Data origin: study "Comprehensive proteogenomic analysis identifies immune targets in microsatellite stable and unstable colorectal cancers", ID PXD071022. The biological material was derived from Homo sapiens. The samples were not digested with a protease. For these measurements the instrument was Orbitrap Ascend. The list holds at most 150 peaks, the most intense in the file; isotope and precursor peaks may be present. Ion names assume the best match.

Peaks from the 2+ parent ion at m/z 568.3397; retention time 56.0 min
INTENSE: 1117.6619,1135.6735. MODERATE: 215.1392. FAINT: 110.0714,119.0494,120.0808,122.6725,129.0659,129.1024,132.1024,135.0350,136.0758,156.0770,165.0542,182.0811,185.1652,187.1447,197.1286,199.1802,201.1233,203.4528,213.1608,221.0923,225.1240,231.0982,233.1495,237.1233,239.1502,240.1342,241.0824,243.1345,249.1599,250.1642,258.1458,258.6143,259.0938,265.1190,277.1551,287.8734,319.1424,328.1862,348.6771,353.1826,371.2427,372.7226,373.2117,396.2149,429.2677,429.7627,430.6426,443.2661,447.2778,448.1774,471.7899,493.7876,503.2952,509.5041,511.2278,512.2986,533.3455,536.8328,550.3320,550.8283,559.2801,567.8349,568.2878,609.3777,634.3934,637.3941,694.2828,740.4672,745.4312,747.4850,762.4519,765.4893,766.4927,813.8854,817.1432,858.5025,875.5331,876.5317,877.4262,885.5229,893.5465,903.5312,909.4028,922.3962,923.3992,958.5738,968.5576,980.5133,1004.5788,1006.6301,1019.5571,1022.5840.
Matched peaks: 132.1024: y1 | 233.1495: y2 | 396.2149: y3 | 637.3941: y5 | 765.4893: y6 | 893.5465: y7 | 447.2778: y7^2 | 1006.6301: y8 | 243.1345: b2 | 740.4672: b6 | 903.5312: b7 | 1004.5788: b8 | 747.4850: y6-18 | 875.5331: y7-18 | 225.1240: b2-18 | 353.1826: b3-18 | 609.3777: b5-18 | 885.5229: b7-18 | 443.2661: b7-18^2 | 493.7876: b8-18^2 | 215.1392: a2 | 1135.6735: precursor | 533.3455: int KKLY | 136.0758: imm(Y) | 766.4927: y6 M+1 | 876.5317: y7-18 M+1
Candidate: EIQKKLYTL (confident)
Mods: none; Elemental formula: C53H90N12O15; Theoretical neutral mass: 1134.6649 Da; Share of listed intensity explained: 52%; Bonds covered: 7 of 8; Protein match: Rho-associated protein kinase 2 (ROCK2, O75116); Species: Homo sapiens; Measured neutral mass: 1134.665 Da